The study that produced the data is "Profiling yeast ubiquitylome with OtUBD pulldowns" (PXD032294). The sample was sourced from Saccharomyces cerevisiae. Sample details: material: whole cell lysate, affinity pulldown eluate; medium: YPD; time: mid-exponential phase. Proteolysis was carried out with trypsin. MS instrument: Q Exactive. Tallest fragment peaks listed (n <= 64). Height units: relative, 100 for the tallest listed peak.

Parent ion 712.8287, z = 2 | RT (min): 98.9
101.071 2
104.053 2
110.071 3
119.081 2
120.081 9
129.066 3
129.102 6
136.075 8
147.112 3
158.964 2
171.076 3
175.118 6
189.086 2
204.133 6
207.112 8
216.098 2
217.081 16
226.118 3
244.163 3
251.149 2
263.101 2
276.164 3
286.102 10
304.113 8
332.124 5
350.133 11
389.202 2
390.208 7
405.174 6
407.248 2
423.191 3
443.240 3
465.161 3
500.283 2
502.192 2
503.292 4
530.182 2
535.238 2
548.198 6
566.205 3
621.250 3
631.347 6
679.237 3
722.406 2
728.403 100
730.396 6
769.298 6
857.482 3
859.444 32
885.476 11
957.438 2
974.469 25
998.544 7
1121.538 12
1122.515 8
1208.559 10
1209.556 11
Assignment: TN[Deamidated]SFDMPQLNTR (0.95)
Mods: deamidation on N2; Precursor mass error: +1.9 ppm; Protein's organism: Saccharomyces cerevisiae; Neutral mass: 1423.643 Da
Peak assignments: y6 at 728.40, y7 at 859.44, y8 at 974.47, b2 at 217.08, y9 at 1121.54, internal-N[Deamidated]SF at 350.13, y10 M+1 at 1209.56, y10 at 1208.56, b3-18 at 286.10, imm. F at 120.08, b3 at 304.11, y3 at 390.21, y5 at 631.35, b5-18 at 548.20, y1 at 175.12, internal-N[Deamidated]SF-18 at 332.12, y4 at 503.29, internal-PQ at 226.12, y2 at 276.16, b5 at 566.21, b6-18 at 679.24, internal-N[Deamidated]SFD at 465.16, imm. Q at 101.07, y8-17 at 957.44, a2 at 189.09, internal-FD at 263.10, internal-NT at 216.10, imm. M at 104.05